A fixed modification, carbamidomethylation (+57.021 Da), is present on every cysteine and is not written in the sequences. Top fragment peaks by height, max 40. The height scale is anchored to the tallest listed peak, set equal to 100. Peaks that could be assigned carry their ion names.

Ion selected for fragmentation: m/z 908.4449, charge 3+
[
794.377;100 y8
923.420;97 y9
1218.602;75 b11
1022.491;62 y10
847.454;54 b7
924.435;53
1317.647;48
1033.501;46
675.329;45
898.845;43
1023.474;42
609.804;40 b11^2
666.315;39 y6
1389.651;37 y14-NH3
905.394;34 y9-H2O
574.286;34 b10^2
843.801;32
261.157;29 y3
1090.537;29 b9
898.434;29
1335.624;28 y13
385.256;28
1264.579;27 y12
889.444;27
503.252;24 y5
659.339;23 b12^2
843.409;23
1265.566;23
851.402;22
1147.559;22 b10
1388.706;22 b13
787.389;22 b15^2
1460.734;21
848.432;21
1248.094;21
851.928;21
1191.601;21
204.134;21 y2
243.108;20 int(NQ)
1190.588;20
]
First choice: RFPEGFLWGGAVAANQVEGAYNQGGK, probability 99%
Calculated monoisotopic mass: 2722.3252 Da; Mass error: -4.5 ppm; Share of listed intensity explained: 59%; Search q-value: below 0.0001; From protein: Aryl-phospho-beta-d-glucosidase (BATR1942_17655, A0ABN3ZHN1); Protein's organism: Bacillus atrophaeus

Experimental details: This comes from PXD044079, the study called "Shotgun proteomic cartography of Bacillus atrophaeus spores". The sample material stems from Bacillus atrophaeus ATCC 9372. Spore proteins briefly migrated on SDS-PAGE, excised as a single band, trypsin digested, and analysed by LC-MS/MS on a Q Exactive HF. Proteins were cut into peptides with trypsin. The data come from Q Exactive HF.